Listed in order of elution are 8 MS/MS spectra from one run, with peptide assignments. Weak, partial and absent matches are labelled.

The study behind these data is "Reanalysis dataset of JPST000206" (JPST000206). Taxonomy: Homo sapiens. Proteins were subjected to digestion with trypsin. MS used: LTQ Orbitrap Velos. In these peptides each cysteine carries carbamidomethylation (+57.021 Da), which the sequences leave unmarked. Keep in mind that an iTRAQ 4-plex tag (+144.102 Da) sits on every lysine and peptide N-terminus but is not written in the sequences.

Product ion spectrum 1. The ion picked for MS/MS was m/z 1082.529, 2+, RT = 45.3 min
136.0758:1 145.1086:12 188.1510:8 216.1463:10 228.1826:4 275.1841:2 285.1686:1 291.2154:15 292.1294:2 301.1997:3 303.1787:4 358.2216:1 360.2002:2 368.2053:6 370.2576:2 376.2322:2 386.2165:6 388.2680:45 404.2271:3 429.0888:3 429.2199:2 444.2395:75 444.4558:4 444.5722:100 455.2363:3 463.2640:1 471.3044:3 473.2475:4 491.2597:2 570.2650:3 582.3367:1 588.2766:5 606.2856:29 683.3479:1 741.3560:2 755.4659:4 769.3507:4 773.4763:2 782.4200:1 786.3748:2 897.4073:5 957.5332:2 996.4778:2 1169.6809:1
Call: ASTSDYQVISDRQT(+79.97)PK (medium) / ASTSDYQVIS(+79.97)DRQTPK (very low)
Protein's organism: Homo sapiens
Assigned peaks for the leading candidate: 291.2154 (y1) | 388.2680 (y2) | 216.1463 (b1) | 303.1787 (b2) | 404.2271 (b3) | 491.2597 (b4) | 606.2856 (b5) | 769.3507 (b6) | 897.4073 (b7) | 996.4778 (b8) | 370.2576 (y2-H2O) | 471.3044 (y3-H3PO4) | 755.4659 (y5-H3PO4) | 957.5332 (y7-H3PO4) | 1169.6809 (y9-H3PO4) | 285.1686 (b2-H2O) | 386.2165 (b3-H2O) | 473.2475 (b4-H2O) | 588.2766 (b5-H2O) | 188.1510 (a1) | 275.1841 (a2) | 376.2322 (a3) | 463.2640 (a4) | 741.3560 (a6) | 292.1294 (internal-YQ) | 136.0758 (imm(Y)) | 145.1086 (tag ion)

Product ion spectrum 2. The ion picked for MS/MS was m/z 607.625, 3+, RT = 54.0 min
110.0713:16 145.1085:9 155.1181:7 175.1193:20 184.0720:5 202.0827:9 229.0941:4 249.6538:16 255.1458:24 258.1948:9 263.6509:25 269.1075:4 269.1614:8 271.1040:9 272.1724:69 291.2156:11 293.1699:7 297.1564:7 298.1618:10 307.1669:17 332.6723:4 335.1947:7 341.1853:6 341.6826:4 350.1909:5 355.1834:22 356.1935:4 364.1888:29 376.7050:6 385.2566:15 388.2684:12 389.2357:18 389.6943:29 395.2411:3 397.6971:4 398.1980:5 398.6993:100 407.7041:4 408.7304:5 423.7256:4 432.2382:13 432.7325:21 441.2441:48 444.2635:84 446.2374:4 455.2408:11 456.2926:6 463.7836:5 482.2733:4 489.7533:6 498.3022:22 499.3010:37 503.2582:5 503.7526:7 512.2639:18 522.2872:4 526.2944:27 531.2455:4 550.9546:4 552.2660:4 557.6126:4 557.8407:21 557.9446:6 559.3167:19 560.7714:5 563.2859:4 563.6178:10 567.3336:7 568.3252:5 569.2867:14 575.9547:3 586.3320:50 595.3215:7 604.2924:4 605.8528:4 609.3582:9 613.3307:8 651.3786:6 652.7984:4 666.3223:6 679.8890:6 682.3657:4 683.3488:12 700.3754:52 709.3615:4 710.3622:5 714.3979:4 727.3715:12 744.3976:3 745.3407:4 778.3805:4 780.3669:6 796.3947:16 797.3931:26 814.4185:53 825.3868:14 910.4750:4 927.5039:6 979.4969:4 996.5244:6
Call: LMHSNS(+79.97)LNNSNIPR (high)
Modifications: phosphorylation on S6 | Protein's organism: Homo sapiens
Assigned peaks: 175.1193 (y1) | 272.1724 (y2) | 385.2566 (y3) | 499.3010 (y4) | 586.3320 (y5) | 700.3754 (y6) | 814.4185 (y7) | 927.5039 (y8) | 258.1948 (b1) | 389.2357 (b2) | 526.2944 (b3) | 263.6509 (b3²⁺) | 613.3307 (b4) | 307.1669 (b4²⁺) | 727.3715 (b5) | 364.1888 (b5²⁺) | 255.1458 (y2-NH3) | 482.2733 (y4-NH3) | 568.3252 (y5-H2O) | 682.3657 (y6-H2O) | 683.3488 (y6-NH3) | 341.6826 (y6-H2O²⁺) | 797.3931 (y7-NH3) | 910.4750 (y8-NH3) | 996.5244 (y9-H3PO4) | 595.3215 (b4-H2O) | 298.1618 (b4-H2O²⁺) | 709.3615 (b5-H2O) | 355.1834 (b5-H2O²⁺) | 796.3947 (b6-H3PO4) | 398.6993 (b6-H3PO4²⁺) | 455.2408 (b7-H3PO4²⁺) | 512.2639 (b8-H3PO4²⁺) | 498.3022 (a3) | 184.0720 (internal-SN-H2O) | 202.0827 (internal-SN) | 229.0941 (internal-NN) | 269.1075 (internal-MH) | 110.0713 (imm(H)) | 145.1085 (tag ion)

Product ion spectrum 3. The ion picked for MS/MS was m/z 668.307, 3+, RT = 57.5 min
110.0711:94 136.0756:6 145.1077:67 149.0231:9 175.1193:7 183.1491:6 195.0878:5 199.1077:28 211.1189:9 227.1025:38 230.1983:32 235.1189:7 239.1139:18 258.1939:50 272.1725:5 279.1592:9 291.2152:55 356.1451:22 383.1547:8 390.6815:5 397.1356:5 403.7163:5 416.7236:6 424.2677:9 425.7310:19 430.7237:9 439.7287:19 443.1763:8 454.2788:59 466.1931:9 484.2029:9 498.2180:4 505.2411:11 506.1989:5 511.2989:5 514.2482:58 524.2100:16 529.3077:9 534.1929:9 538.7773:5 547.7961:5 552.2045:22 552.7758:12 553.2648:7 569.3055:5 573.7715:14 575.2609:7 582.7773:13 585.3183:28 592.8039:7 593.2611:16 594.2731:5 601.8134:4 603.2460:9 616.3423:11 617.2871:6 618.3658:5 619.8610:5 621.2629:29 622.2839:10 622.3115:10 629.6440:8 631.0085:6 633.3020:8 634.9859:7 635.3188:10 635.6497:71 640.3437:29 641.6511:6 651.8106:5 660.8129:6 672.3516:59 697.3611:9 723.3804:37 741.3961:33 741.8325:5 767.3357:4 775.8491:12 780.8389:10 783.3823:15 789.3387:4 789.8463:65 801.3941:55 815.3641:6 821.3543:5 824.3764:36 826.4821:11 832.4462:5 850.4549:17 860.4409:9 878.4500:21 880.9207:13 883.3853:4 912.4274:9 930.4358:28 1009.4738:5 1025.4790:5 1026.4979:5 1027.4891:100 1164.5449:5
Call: LPS(+79.97)SETHPEESMYK (low) / LPSS(+79.97)ETHPEESMYK (very low) / LPSSET(+79.97)HPEESMYK (very low)
Protein's organism: Homo sapiens
Assigned peaks for the leading candidate: 291.2152 (y1) | 454.2788 (y2) | 585.3183 (y3) | 672.3516 (y4) | 801.3941 (y5) | 930.4358 (y6) | 1027.4891 (y7) | 514.2482 (y7²⁺) | 1164.5449 (y8) | 582.7773 (y8²⁺) | 633.3020 (y9²⁺) | 258.1939 (b1) | 783.3823 (y5-H2O) | 912.4274 (y6-H2O) | 1009.4738 (y7-H2O) | 505.2411 (y7-H2O²⁺) | 573.7715 (y8-H2O²⁺) | 775.8491 (y12-H3PO4²⁺) | 824.3764 (y13-H3PO4²⁺) | 424.2677 (b3-H3PO4) | 511.2989 (b4-H3PO4) | 640.3437 (b5-H3PO4) | 741.3961 (b6-H3PO4) | 821.3543 (b6-H2O) | 878.4500 (b7-H3PO4) | 439.7287 (b7-H3PO4²⁺) | 552.7758 (b9-H3PO4²⁺) | 660.8129 (b11-H3PO4²⁺) | 230.1983 (a1) | 635.6497 (precursor-H3PO4³⁺) | 199.1077 (internal-PE-CO) | 211.1189 (internal-TH-CO) | 227.1025 (internal-PE) | 235.1189 (internal-HP) | 239.1139 (internal-TH) | 356.1451 (internal-PEE) | 443.1763 (internal-PEES) | 110.0711 (imm(H)) | 136.0756 (imm(Y)) | 145.1077 (tag ion)

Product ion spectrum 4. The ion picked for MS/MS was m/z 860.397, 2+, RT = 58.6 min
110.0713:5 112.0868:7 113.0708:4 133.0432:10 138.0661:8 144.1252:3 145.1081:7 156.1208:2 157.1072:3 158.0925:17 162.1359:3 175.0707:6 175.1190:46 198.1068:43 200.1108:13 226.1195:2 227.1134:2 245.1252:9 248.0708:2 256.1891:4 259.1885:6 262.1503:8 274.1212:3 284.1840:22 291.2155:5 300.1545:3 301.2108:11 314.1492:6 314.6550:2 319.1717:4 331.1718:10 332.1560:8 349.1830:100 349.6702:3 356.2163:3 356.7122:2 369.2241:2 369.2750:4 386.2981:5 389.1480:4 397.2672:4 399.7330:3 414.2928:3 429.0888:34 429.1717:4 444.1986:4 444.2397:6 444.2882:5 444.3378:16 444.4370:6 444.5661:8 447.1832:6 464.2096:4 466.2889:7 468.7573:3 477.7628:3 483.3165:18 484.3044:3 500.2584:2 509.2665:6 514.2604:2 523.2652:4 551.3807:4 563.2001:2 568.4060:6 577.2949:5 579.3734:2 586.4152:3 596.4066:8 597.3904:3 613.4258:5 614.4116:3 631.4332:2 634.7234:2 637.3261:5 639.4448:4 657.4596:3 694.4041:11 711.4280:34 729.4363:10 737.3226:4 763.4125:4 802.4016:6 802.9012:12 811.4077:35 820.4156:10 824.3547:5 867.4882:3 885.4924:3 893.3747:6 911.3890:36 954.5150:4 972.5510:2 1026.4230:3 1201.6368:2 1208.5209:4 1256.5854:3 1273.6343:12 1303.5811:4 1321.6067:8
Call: RLS(+79.97)LDSSCLDSSR (high)
Modifications: phosphorylation on S3 | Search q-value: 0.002 | Protein's organism: Homo sapiens
Assigned peaks: 175.1190 (y1) | 262.1503 (y2) | 349.1830 (y3) | 464.2096 (y4) | 577.2949 (y5) | 737.3226 (y6) | 824.3547 (y7) | 911.3890 (y8) | 1026.4230 (y9) | 301.2108 (b1) | 414.2928 (b2) | 1256.5854 (b9) | 157.1072 (y1-H2O) | 158.0925 (y1-NH3) | 245.1252 (y2-NH3) | 331.1718 (y3-H2O) | 332.1560 (y3-NH3) | 447.1832 (y4-NH3) | 893.3747 (y8-H2O) | 1208.5209 (y11-H3PO4) | 1321.6067 (y12-H3PO4) | 397.2672 (b2-NH3) | 483.3165 (b3-H3PO4) | 596.4066 (b4-H3PO4) | 711.4280 (b5-H3PO4) | 399.7330 (b6-H3PO4²⁺) | 885.4924 (b7-H3PO4) | 523.2652 (b8-H3PO4²⁺) | 1273.6343 (b10-H3PO4) | 637.3261 (b10-H3PO4²⁺) | 386.2981 (a2) | 811.4077 (precursor-H3PO4²⁺) | 175.0707 (internal-SS) | 248.0708 (internal-SC) | 274.1212 (internal-CL) | 389.1480 (internal-CLD) | 112.0868 (imm(R-NH3)) | 133.0432 (imm(C(cam))) | 145.1081 (tag ion)

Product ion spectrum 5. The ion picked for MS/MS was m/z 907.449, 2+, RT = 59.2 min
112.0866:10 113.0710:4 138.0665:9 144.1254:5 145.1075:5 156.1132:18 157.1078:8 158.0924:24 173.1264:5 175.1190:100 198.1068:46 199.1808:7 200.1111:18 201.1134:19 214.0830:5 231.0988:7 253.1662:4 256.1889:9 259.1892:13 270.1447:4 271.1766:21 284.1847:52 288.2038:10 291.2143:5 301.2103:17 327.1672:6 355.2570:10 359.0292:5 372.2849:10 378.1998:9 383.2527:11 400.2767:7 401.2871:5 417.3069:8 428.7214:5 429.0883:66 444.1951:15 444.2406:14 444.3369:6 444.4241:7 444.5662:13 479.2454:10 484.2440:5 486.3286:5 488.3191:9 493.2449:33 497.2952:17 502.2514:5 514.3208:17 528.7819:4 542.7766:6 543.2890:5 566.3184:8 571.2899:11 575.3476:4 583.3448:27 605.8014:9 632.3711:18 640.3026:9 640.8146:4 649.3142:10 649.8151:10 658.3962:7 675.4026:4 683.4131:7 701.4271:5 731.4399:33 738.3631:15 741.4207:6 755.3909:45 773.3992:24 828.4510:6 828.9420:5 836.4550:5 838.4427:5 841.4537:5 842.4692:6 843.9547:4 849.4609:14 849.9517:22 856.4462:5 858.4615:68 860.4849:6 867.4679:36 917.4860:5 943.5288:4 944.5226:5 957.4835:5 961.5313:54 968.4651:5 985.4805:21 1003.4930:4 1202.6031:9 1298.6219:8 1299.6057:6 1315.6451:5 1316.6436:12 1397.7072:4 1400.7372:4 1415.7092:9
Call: RVNS(+79.97)GDTEVGSSLLR (fairly high)
Modifications: phosphorylation on S4 | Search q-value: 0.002 | Protein's organism: Homo sapiens
Assigned peaks: 175.1190 (y1) | 288.2038 (y2) | 401.2871 (y3) | 488.3191 (y4) | 575.3476 (y5) | 632.3711 (y6) | 731.4399 (y7) | 860.4849 (y8) | 961.5313 (y9) | 301.2103 (b1) | 400.2767 (b2) | 514.3208 (b3) | 157.1078 (y1-H2O) | 158.0924 (y1-NH3) | 271.1766 (y2-NH3) | 842.4692 (y8-H2O) | 943.5288 (y9-H2O) | 1202.6031 (y12-H3PO4) | 1316.6436 (y13-H3PO4) | 1415.7092 (y14-H3PO4) | 383.2527 (b2-NH3) | 497.2952 (b3-NH3) | 583.3448 (b4-H3PO4) | 755.3909 (b6-H3PO4) | 856.4462 (b7-H3PO4) | 428.7214 (b7-H3PO4²⁺) | 985.4805 (b8-H3PO4) | 493.2449 (b8-H3PO4²⁺) | 542.7766 (b9-H3PO4²⁺) | 571.2899 (b10-H3PO4²⁺) | 1315.6451 (b12-H3PO4) | 372.2849 (a2) | 486.3286 (a3) | 858.4615 (precursor-H3PO4²⁺) | 231.0988 (internal-TE) | 112.0866 (imm(R-NH3)) | 145.1075 (tag ion) | 944.5226 (y9-H2O isotope)

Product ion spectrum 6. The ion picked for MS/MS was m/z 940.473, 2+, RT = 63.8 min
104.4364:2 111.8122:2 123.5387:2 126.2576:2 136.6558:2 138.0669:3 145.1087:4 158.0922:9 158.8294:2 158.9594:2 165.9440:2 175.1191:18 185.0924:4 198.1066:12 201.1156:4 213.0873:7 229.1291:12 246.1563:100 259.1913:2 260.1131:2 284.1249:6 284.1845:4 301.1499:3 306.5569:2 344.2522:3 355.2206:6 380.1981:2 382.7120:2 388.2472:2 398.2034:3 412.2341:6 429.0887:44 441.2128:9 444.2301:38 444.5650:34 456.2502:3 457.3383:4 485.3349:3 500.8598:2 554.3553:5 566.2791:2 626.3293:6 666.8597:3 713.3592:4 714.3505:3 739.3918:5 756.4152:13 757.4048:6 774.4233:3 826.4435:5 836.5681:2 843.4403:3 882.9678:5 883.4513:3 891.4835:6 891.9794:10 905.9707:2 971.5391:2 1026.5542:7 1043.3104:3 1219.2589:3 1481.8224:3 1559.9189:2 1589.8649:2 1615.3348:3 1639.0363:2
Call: RALS(+79.97)SDSILSPAPDAR (low) / RALSS(+79.97)DSILSPAPDAR (very low) / RALSSDS(+79.97)ILSPAPDAR (very low)
Protein's organism: Homo sapiens
Assigned peaks for the leading candidate: 175.1191 (y1) | 246.1563 (y2) | 626.3293 (y6) | 713.3592 (y7) | 826.4435 (y8) | 1026.5542 (y10) | 485.3349 (b3) | 158.0922 (y1-NH3) | 229.1291 (y2-NH3) | 441.2128 (y4-NH3) | 355.2206 (b2-NH3) | 554.3553 (b4-H3PO4) | 756.4152 (b6-H3PO4) | 843.4403 (b7-H3PO4) | 344.2522 (a2) | 457.3383 (a3) | 891.4835 (precursor-H3PO4²⁺) | 185.0924 (internal-SP) | 213.0873 (internal-PD) | 284.1249 (internal-APD) | 145.1087 (tag ion) | 714.3505 (y7 isotope) | 891.9794 (precursor-H3PO4²⁺ isotope)

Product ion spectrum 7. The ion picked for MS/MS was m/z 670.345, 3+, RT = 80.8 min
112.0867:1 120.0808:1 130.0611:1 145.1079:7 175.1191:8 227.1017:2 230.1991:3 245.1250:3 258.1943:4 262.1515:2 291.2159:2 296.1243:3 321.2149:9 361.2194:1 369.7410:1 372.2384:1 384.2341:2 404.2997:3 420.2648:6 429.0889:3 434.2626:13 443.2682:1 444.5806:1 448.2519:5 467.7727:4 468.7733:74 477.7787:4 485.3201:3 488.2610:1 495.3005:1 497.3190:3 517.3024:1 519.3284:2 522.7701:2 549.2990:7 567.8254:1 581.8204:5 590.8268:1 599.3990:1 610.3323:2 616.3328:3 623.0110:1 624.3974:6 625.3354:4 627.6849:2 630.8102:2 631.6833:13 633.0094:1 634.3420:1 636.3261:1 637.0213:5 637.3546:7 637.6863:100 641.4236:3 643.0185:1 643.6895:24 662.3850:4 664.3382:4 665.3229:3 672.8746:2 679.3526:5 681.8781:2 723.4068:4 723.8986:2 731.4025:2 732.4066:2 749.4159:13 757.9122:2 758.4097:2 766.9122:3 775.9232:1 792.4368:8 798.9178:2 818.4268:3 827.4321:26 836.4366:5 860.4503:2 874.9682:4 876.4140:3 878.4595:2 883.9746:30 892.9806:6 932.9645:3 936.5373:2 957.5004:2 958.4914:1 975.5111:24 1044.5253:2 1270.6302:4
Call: LGGLRPES(+79.97)PESLTSVSR (high)
Modifications: phosphorylation on S8 | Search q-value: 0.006 | Protein's organism: Homo sapiens
Assigned peaks: 175.1191 (y1) | 262.1515 (y2) | 361.2194 (y3) | 448.2519 (y4) | 549.2990 (y5) | 662.3850 (y6) | 749.4159 (y7) | 878.4595 (y8) | 975.5111 (y9) | 488.2610 (y9²⁺) | 876.4140 (y16²⁺) | 258.1943 (b1) | 372.2384 (b3) | 485.3201 (b4) | 641.4236 (b5) | 321.2149 (b5²⁺) | 369.7410 (b6²⁺) | 434.2626 (b7²⁺) | 630.8102 (b10²⁺) | 245.1250 (y2-NH3) | 731.4025 (y7-H2O) | 860.4503 (y8-H2O) | 957.5004 (y9-H2O) | 958.4914 (y9-NH3) | 1044.5253 (y10-H3PO4) | 522.7701 (y10-H3PO4²⁺) | 1270.6302 (y12-H3PO4) | 798.9178 (y15-H3PO4²⁺) | 827.4321 (y16-H3PO4²⁺) | 624.3974 (b5-NH3) | 936.5373 (b8-H3PO4) | 468.7733 (b8-H3PO4²⁺) | 517.3024 (b9-H3PO4²⁺) | 581.8204 (b10-H3PO4²⁺) | 625.3354 (b11-H3PO4²⁺) | 665.3229 (b11-H2O²⁺) | 681.8781 (b12-H3PO4²⁺) | 775.9232 (b14-H3PO4²⁺) | 230.1991 (a1) | 637.6863 (precursor-H3PO4³⁺) | 664.3382 (precursor-H2O³⁺) | 227.1017 (internal-PE) | 384.2341 (internal-GGLR) | 112.0867 (imm(R-NH3)) | 145.1079 (tag ion)

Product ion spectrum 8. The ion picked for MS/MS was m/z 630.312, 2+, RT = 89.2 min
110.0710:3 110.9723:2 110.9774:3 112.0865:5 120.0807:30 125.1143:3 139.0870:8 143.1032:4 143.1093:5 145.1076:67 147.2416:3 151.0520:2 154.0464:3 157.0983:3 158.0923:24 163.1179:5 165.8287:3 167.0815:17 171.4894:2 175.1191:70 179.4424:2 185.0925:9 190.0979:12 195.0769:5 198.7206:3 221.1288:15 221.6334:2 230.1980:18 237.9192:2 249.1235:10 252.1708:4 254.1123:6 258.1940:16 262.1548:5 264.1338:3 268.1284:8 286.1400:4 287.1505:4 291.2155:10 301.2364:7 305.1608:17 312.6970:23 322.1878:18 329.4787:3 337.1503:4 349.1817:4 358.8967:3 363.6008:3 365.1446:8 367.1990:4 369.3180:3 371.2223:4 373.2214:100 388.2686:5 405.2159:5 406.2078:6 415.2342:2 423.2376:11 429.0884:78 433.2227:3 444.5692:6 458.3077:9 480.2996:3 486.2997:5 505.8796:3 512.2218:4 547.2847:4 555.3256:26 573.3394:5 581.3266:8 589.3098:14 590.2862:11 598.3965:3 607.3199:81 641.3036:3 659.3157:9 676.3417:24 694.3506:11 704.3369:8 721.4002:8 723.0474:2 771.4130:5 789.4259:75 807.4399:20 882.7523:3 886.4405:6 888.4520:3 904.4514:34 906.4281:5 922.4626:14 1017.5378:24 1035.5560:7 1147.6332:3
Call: IDIS(+79.97)PSTFR (high)
Modifications: phosphorylation on S4 | Protein's organism: Homo sapiens
Assigned peaks: 175.1191 (y1) | 322.1878 (y2) | 423.2376 (y3) | 607.3199 (y5) | 258.1940 (b1) | 373.2214 (b2) | 486.2997 (b3) | 158.0923 (y1-NH3) | 305.1608 (y2-NH3) | 406.2078 (y3-NH3) | 589.3098 (y5-H2O) | 676.3417 (y6-H3PO4) | 789.4259 (y7-H3PO4) | 904.4514 (y8-H3PO4) | 555.3256 (b4-H3PO4) | 230.1980 (a1) | 458.3077 (a3) | 581.3266 (precursor-H3PO4²⁺) | 157.0983 (internal-PS-CO) | 167.0815 (internal-PS-H2O) | 185.0925 (internal-PS) | 221.1288 (internal-TF-CO) | 249.1235 (internal-TF) | 268.1284 (internal-PST-H2O) | 286.1400 (internal-PST) | 112.0865 (imm(R-NH3)) | 120.0807 (imm(F)) | 145.1076 (tag ion)